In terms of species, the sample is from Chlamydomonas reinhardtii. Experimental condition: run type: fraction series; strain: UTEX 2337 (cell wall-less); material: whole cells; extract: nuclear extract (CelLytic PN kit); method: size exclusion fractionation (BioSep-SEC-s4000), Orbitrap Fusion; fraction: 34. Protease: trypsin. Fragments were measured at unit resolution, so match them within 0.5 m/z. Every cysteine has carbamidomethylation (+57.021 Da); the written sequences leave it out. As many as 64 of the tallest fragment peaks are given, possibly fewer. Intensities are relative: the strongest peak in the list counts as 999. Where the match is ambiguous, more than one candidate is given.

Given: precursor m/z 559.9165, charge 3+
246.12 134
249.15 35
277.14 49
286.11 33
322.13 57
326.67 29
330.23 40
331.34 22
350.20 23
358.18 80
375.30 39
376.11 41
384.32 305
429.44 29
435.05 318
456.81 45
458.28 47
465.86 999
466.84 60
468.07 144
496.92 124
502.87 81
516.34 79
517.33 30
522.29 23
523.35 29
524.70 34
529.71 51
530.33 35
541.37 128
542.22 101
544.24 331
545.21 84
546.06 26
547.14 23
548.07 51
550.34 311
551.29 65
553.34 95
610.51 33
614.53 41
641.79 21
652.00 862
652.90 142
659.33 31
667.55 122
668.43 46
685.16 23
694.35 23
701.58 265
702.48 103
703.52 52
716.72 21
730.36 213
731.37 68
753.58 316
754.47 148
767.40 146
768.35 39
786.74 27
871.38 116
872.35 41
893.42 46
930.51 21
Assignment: EFVWWYN[+0.9840]GHPDAR
Match confidence: 80%
Observed mass: 1676.728 Da
Peaks accounted for: 465.86 [y8²⁺]; 652.00 [y10²⁺]; 544.24 [b4-H2O]; 435.05 [y10³⁺]; 384.32 [y7²⁺]; 701.58 [y11²⁺]; 730.36 [b5-H2O]; 767.40 [y7]; 468.07 [y11³⁺]; 246.12 [y2]; 545.21 [b4-H2O 13C]; 358.18 [b3-H2O]; 731.37 [b5-H2O 13C]; 277.14 [b2]; 458.28 [y4]; 376.11 [b3]; 768.35 [y7 13C]; 249.15 [a2]; 659.33 [b10²⁺]; 326.67 [y6²⁺]; 930.51 [y8]